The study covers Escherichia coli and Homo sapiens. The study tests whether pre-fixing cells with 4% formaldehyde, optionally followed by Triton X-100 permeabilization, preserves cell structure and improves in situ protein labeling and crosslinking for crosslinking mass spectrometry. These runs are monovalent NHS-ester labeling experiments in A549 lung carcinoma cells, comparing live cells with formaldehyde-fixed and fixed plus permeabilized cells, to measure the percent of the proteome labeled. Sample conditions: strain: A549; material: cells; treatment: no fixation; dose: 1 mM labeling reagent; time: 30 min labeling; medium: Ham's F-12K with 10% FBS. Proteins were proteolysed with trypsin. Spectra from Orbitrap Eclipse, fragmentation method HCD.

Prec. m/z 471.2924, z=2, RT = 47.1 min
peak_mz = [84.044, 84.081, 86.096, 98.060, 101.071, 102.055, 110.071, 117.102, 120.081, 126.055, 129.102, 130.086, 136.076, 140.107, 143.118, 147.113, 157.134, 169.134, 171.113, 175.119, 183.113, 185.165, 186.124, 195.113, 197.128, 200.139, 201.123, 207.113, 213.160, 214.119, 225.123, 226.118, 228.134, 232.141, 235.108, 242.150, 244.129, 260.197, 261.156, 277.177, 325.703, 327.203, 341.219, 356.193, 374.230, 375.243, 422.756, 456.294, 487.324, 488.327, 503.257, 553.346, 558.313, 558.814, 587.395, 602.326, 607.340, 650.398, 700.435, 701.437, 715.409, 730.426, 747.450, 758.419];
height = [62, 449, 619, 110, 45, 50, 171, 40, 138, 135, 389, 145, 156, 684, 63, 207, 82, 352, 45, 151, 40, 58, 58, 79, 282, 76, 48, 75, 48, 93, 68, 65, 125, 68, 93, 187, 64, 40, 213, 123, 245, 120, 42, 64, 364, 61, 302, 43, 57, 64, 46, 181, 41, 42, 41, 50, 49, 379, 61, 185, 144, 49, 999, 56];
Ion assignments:
imm(K-17): 84.081
imm(L/I): 86.096
y1-18: 129.102
y1-17: 130.086
y1: 147.113
b2-17: 225.123
b4^2: 228.134
b2: 242.150
y2-17: 244.129
y2: 261.156
b6^2: 341.219
b3: 356.193
y4: 487.324
y6: 700.435
Best match: GK[Propionyl]NVLINK (prob. 0.85)
PTMs: propionylation on K2
Mass error: -0.3 ppm
Intensity explained: 28%
Backbone bonds with an ion: 5 of 7
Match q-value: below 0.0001
Protein match: Calreticulin (CALR, P27797)
Residues the ladder does not order: G1-K2